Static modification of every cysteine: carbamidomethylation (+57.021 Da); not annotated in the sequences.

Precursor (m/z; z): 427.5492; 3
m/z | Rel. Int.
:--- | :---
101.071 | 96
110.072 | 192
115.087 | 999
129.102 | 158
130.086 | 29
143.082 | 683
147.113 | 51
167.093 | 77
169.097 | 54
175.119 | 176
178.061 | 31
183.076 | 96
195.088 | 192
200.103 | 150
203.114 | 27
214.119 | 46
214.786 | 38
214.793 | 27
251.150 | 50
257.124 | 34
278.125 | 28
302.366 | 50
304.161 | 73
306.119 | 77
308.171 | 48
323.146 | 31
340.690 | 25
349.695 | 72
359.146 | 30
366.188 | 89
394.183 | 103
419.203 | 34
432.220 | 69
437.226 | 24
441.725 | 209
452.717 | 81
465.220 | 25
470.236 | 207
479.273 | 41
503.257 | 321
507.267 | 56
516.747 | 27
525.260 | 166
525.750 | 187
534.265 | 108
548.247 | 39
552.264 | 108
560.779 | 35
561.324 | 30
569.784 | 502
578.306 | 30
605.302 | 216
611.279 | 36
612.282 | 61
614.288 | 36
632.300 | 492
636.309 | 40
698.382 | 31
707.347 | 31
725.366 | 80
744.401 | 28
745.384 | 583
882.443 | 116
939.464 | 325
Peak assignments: 115.087 -> a2; 143.082 -> b2; 745.384 -> y6; 569.784 -> y10++; 632.300 -> y5; 939.464 -> y8; 503.257 -> y4; 605.302 -> y11++; 441.725 -> y7++; 470.236 -> y8++; 110.072 -> imm H; 195.088 -> internal-GH; 525.750 -> y9-NH3++; 175.119 -> y1; 525.260 -> y9-H2O++; 200.103 -> internal-AQ; 882.443 -> y7; 534.265 -> y9++; 394.183 -> internal-AQGH; 101.071 -> imm Q; 167.093 -> internal-GH-CO; 304.161 -> y2; 432.220 -> y3; 251.150 -> internal-HL; 308.171 -> internal-GHL; 214.119 -> b3; 614.288 -> y5-H2O; 560.779 -> y10-H2O++; 257.124 -> internal-AQG; 323.146 -> internal-QGH
Proposed sequence: AAAQGHLQ[Deamidated]AQER
Reliability: 99%
Modified residues: deamidation on Q8
Molecular formula: C52H85N19O19
Bonds covered: 11 of 11
Precursor neutral mass: 1279.626 Da

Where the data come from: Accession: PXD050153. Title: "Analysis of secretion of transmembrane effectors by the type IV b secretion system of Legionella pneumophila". Derived from Legionella pneumophila. Digestion protease: trypsin. Tandem mass spectra were obtained on Q Exactive by means of HCD fragmentation.